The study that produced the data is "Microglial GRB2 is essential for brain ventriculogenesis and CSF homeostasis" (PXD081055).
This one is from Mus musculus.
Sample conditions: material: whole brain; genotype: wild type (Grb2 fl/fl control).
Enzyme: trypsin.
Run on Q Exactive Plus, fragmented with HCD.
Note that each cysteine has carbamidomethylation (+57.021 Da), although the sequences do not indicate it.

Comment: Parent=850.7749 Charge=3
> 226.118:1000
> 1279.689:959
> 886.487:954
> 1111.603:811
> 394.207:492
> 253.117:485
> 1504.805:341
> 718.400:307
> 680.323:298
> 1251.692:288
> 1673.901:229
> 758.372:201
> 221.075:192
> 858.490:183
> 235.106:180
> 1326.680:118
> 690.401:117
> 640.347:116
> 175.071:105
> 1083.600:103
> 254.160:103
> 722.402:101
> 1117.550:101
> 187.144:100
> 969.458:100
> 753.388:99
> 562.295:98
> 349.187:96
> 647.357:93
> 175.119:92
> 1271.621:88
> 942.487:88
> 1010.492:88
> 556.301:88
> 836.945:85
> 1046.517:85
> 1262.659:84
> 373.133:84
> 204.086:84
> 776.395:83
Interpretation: RPPPAQAPAPQPAPQPAPTPSVGSSF
Confidence: fairly high
Also possible: none close
Precursor error: +0.1 ppm | Matched intensity: 80% | Backbone bonds with an ion: 10 of 25 | Source protein: Synapsin-2 (Syn2, Q64332) | Peptide ends: one end was not made by the enzyme
Ions assigned:
175.07,internal SS
226.12,internal PQ
235.11,y2-18
253.12,y2
254.16,b2
394.21,internal PPAQ
556.30,b11^2
562.30,internal PPPAQA
640.35,b13^2
647.36,b6
680.32,y7
690.40,a7
718.40,b7
836.95,b17^2
858.49,a9
886.49,b9
1046.52,y11
1083.60,a11
1111.60,b11
1251.69,a13
1262.66,b13-17
1271.62,y13
1279.69,b13
1504.81,b15